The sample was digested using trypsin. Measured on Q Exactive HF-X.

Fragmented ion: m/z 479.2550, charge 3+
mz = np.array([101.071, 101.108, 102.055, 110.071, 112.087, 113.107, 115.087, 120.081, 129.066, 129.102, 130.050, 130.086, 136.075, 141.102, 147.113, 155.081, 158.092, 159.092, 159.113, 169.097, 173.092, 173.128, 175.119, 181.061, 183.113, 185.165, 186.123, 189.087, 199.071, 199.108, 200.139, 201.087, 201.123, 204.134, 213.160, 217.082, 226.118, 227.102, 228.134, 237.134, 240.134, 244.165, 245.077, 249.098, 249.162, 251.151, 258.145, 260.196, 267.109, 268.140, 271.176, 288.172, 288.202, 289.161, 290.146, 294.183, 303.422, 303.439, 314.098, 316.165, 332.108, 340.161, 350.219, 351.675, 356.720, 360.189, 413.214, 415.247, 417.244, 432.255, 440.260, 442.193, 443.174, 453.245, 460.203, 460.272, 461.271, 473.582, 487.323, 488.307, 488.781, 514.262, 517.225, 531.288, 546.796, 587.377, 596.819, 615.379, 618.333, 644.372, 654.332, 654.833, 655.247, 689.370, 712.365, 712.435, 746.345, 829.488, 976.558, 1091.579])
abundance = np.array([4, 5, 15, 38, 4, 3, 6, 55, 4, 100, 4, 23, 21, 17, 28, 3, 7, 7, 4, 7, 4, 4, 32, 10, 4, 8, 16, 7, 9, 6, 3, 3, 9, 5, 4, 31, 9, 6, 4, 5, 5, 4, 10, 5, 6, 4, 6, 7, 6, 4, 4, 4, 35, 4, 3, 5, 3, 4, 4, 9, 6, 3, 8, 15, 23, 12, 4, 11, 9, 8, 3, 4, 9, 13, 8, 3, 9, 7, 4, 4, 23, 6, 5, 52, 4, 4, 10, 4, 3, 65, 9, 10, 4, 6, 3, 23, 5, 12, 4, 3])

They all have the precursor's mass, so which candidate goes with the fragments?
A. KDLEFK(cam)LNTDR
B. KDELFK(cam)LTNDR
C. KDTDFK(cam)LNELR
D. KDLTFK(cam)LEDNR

Option C: KDTDFK(cam)LNELR. Matching the b and y ions to the spectrum gives 4 for A, 4 for B, 14 for C and 4 for D.

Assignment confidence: fairly high
What each peak is: 644.372 = y5, 120.081 = imm F, 531.288 = y4, 288.202 = y2, 175.119 = y1, 488.781 = y7(2+), 102.055 = imm E, 829.488 = y6, 415.247 = y6(2+), 596.819 = y9(2+), 654.833 = y10(2+) iso1, 443.174 = b4-NH3, 417.244 = y3, 654.332 = y10(2+), 226.118 = b2-H2O, 460.203 = b4, 473.582 = p-NH3(3+), 158.092 = y1-NH3, 332.108 = int. DTD, 514.262 = y4-NH3, 227.102 = b2-NH3, 101.108 = a1, 314.098 = int. DTD-H2O, 976.558 = y7, 112.087 = imm R-NH3, 442.193 = b4-H2O, 271.176 = y2-NH3, 173.092 = b3(2+), 1091.579 = y8